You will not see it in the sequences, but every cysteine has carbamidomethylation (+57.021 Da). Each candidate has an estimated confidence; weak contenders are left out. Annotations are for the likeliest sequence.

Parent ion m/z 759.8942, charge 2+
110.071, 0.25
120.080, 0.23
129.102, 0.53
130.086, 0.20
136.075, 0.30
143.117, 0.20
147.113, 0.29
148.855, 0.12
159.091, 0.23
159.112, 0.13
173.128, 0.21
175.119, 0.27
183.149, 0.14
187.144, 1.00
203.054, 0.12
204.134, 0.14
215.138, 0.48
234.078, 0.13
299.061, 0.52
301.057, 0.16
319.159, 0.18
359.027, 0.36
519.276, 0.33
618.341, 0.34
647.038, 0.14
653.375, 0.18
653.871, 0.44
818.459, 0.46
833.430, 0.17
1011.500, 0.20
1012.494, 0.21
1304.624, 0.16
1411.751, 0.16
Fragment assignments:
y(1)-H2O 129.102
y(1)-NH3 130.086
y(1) 147.113
immonium W 159.091
a(2) 187.144
y(2) 204.134
b(2) 215.138
y(3) 319.159
y(5) 519.276
y(6) 618.341
y(8) 818.459
Ranked matches:
- TLADNWTVVTVDGK (99%)
Modifications: none | Molecular formula: C67H107N17O23 | Calculated monoisotopic mass: 1517.7726 Da | Precursor mass error: +0.8 ppm | Matched intensity: 46% | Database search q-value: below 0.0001 | Protein: Methionine aminopeptidase (map, A0ABM5M3L0) | Protein positions: 213-226

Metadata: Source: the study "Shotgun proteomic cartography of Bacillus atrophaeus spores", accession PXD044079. Source species: Bacillus atrophaeus ATCC 9372. The sample: strain: ATCC 9372; material: spores; extract: SDS-PAGE single band, trypsin digest. The proteins had been digested by trypsin. The mass spectrometer used for acquisition was Q Exactive HF.